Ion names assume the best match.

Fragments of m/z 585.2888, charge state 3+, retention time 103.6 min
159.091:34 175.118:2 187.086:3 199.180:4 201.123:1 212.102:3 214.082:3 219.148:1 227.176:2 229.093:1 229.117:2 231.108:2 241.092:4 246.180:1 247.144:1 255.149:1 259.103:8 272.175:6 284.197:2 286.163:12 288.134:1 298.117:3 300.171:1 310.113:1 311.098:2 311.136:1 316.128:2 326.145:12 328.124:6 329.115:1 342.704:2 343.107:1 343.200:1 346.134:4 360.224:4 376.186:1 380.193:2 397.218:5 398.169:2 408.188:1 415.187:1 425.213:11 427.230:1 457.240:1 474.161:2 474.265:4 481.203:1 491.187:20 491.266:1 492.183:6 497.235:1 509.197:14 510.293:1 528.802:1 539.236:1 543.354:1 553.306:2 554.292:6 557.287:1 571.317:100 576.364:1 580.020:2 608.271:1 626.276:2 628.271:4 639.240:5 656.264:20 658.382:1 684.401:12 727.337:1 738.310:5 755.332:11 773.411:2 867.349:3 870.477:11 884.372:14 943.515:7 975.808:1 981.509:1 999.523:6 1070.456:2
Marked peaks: 246.180 y2 | 360.224 y3 | 474.265 y4 | 571.317 y5 | 286.163 y5^2 | 684.401 y6 | 342.704 y6^2 | 870.477 y7 | 999.523 y8 | 259.103 b2 | 346.134 b3 | 509.197 b4 | 656.264 b5 | 755.332 b6 | 884.372 b7 | 1070.456 b8 | 343.200 y3-NH3 | 457.240 y4-NH3 | 554.292 y5-NH3 | 427.230 y7-NH3^2 | 981.509 y8-H2O | 241.092 b2-H2O | 328.124 b3-H2O | 491.187 b4-H2O | 639.240 b5-NH3 | 738.310 b6-NH3 | 867.349 b7-NH3 | 231.108 a2 | 481.203 a4 | 628.271 a5 | 727.337 a6 | 201.123 int. VE-CO | 212.102 int. PN | 219.148 int. FV-CO | 229.093 int. NN | 229.117 int. VE | 247.144 int. FV | 272.175 int. WI-CO | 288.134 int. EW-CO | 298.117 int. EW-H2O | 300.171 int. WI | 311.136 int. YF | 316.128 int. EW | 326.145 int. PNN | 376.186 int. FVE | 397.218 int. WIP | 398.169 int. SYF | 425.213 int. PNNV | 497.235 int. SYFV | 159.091 Imm-W
ID: [Carbamidomethyl]-NSSYFVEWIPNNVK, probability 0.70; other, probability 0.30
Precursor neutral mass: 1752.845 Da

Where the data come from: Sample source (organism): Arabidopsis thaliana. Proteins were digested with trypsin.